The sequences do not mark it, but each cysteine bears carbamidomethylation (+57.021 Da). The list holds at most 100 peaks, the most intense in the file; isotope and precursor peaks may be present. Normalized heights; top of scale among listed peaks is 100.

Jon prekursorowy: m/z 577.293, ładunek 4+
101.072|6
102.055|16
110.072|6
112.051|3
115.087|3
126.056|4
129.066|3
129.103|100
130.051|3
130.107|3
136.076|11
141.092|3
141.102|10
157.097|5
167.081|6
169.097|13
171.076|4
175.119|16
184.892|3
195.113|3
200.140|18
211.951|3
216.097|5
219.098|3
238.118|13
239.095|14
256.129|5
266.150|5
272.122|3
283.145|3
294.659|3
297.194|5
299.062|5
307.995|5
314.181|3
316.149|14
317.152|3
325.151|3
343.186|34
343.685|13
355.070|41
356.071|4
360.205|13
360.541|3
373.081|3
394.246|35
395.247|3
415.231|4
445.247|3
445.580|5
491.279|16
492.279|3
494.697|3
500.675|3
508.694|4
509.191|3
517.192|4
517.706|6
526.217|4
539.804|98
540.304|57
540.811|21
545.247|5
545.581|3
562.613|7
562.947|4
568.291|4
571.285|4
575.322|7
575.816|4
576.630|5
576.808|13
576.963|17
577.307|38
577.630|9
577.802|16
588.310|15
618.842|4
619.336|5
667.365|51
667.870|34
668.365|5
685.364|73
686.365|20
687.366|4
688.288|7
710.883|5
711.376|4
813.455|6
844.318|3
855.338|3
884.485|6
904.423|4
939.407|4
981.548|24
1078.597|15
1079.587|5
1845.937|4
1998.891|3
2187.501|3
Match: AKNTNNN(deam)QSPSAPPAKPPSTQR (0.30); else AKNTNN(deam)NQSPSAPPAKPPSTQR (0.25); else AKNTN(deam)NNQSPSAPPAKPPSTQR (0.25); else AKNTNNNQ(deam)SPSAPPAKPPSTQR (0.20)
The fragments leave the site open.
Annotation under the best match: 101.07 immonium Q, 141.10 int(AP-CO), 169.10 int(AP), 175.12 y1, 195.11 int(PP), 200.14 b2, 216.10 int(NT), 238.12 int(PSA-H2O), 256.13 int(PSA), 266.15 int(APP), 272.12 int(SPS), 294.66 y5++, 297.19 int(PAK), 314.18 b3, 343.19 y6++, 343.69 y6++ isotope, 360.21 y10+++, 360.54 y10+++ isotope, 394.25 int(PPAK), 395.25 int(PPAK) isotope, 415.23 b4, 445.25 y13+++, 491.28 y9++, 539.80 y10++, 540.30 y10++ isotope, 540.81 y10++ 2nd isotope, 571.29 y5-NH3, 575.32 y11++, 588.31 y5, 618.84 y12++, 667.37 y13++, 667.87 y13++ isotope, 685.36 y6, 686.37 y6 isotope, 687.37 y6 2nd isotope, 710.88 y14++, 813.46 y7, 981.55 y9, 1078.60 y10

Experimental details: Species: Homo sapiens. The fragments were produced by HCD.